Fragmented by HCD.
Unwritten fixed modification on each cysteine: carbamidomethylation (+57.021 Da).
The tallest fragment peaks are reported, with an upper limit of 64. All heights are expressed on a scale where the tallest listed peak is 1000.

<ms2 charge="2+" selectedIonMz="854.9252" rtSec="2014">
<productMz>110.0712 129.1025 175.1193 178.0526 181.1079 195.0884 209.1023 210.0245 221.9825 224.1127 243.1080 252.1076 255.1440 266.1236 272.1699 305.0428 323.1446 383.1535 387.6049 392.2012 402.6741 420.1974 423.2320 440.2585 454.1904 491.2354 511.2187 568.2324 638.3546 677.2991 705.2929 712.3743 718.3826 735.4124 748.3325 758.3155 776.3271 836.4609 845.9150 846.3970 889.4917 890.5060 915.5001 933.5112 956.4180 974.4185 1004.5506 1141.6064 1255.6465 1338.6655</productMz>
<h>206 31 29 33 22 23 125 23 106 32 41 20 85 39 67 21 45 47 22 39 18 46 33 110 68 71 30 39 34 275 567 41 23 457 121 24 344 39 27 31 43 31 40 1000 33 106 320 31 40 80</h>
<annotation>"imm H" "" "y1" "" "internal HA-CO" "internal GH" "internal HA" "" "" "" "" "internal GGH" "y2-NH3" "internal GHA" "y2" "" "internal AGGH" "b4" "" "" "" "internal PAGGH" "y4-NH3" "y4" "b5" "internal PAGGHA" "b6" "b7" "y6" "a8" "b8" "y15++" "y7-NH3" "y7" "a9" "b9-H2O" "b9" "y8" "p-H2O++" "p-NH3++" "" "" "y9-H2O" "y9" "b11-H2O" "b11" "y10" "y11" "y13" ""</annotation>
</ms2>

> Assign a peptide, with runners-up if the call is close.
* (-17.03)-QSSPAGGHAPTPPTPAPR (confidence 99%)